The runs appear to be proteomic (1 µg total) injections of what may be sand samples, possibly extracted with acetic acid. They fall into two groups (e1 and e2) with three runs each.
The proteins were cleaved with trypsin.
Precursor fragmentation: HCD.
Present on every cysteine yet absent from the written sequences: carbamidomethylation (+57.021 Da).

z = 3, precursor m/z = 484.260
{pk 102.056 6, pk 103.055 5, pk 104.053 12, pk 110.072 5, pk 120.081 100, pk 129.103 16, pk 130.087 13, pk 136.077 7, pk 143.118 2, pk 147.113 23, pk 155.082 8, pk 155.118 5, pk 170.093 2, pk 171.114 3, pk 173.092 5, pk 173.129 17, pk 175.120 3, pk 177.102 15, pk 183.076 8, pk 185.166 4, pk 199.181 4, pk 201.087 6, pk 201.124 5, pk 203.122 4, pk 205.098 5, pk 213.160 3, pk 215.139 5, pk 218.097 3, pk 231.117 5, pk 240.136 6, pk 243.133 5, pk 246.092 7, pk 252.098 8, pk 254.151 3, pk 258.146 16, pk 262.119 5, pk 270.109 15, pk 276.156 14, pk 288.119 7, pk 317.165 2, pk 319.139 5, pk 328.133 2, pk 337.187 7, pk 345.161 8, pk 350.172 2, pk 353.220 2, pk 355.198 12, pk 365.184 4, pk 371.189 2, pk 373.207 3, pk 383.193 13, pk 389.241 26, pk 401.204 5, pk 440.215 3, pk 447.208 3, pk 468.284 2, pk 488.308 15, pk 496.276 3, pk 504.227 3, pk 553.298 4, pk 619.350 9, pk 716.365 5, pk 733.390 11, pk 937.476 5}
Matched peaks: y1+ +K = 147.113 | y2+ +E = 276.156 | y3+ +L = 389.241 | y4+ +V = 488.308 | y5+ +M = 619.350 | y6+ +N = 733.390 | y8+ +GF = 937.476 | b2+ +EA = 201.087 | b3+ +S = 288.119 | b4+ +I = 401.204 | y1-H2O+ = 129.103 | y1-NH3+ = 130.087 | y2-H2O+ = 258.146 | y6-NH3+ = 716.365 | b2-H2O+ = 183.076 | b3-H2O+ = 270.109 | b4-H2O+ = 383.193 | b5-H2O+ = 496.276 | b6-H2O+ = 553.298 | a1+ = 102.056 | a2+ = 173.092 | a4+ = 373.207 | int. IG-CO = 143.118 | int. IG = 171.114 | int. SI-CO = 173.129 | int. GF-CO = 177.102 | int. VL-CO = 185.166 | int. SI = 201.124 | int. MV-CO = 203.122 | int. GF = 205.098 | int. VL = 213.160 | int. LE-CO = 215.139 | int. NM-CO = 218.097 | int. MV = 231.117 | int. LE = 243.133 | int. NM = 246.092 | int. FN = 262.119 | int. GFN = 319.139 | int. NMV = 345.161 | imm(M) = 104.053 | imm(F) = 120.081
Sequences that fit: {"EASIIGFNMVLEK": 0.99}
PTMs: none; Elemental formula: C65H107N15O20S; Monoisotopic mass: 1449.7538 Da; Cleavages seen: 10 of 12